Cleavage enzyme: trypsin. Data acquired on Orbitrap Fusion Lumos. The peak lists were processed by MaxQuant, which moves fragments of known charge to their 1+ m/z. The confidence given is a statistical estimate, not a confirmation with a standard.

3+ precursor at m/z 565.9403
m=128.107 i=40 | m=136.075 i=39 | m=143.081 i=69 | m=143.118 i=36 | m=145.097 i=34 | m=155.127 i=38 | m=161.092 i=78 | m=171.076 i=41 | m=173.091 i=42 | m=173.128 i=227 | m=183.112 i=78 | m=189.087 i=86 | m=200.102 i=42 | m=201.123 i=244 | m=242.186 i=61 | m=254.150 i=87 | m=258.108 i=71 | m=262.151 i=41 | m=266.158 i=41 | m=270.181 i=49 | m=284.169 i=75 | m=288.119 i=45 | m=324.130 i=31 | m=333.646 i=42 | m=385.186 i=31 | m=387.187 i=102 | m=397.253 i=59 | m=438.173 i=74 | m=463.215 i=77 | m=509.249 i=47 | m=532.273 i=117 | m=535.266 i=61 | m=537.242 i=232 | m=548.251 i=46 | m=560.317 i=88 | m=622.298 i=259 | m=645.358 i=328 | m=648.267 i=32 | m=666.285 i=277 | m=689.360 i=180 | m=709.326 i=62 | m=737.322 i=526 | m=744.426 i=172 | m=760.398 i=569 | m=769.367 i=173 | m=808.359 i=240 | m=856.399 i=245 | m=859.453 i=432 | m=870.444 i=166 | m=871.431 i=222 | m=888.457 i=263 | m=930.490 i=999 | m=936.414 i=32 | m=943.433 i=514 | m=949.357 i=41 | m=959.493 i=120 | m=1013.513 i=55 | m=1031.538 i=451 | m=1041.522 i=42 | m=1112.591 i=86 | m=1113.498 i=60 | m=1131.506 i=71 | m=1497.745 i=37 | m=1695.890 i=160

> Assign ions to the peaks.
- imm. Y, 136.075
- y1+, 155.127
- y2-H2O+, 266.158
- y2+, 284.169
- b3+, 324.130
- b6++, 333.646
- y3+, 397.253
- b4+, 438.173
- a5+, 509.249
- b5+, 537.242
- y4+, 560.317
- b6+, 666.285
- y5+, 689.360
- a7+, 709.326
- b7+, 737.322
- y6+, 760.398
- b8+, 808.359
- y7-H2O+, 870.444
- y7-NH3+, 871.431
- y7+, 888.457
- b9+, 936.414
- y8+, 959.493

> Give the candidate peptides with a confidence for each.
- GHENVEAAQAEYIEK[+8.0142] - 99%

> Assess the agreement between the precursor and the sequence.
Calculated m/z 565.9403 implies an error of 0.0 ppm.

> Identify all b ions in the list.
b3, b4, b5, b6, b7, b8 and b9.

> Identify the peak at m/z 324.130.
m/z 324.130 is b3+: the first 3 residues (GHE), charge 1+.